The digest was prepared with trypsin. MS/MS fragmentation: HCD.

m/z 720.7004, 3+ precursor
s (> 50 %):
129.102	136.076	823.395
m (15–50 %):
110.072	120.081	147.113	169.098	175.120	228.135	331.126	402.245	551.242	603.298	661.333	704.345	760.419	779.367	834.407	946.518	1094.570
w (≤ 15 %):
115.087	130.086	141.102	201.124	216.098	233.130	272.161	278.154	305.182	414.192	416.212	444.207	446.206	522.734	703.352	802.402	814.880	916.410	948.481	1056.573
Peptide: M[Oxidation]M[Oxidation]LAHAASAQGISVVEQVTGK
Assignment confidence: 0.90
Modifications: oxidation on M1 and oxidation on M2; Theoretical neutral mass: 2159.0715 Da; Error: +3.7 ppm; Explained intensity: 31%; Precursor neutral mass: 2159.079 Da; Residues whose order the peaks leave open: M1-A9, S13-V14, V15-E16, Q17-V18, T19-G20
Assigned peaks: 147.11: y1, 305.18: y3, 760.42: y7, 946.52: y9, 916.41: b9, 522.73: b10^2, 551.24: b11^2, 814.88: b16^2, 129.10: y1-H2O, 130.09: y1-NH3, 110.07: Imm-H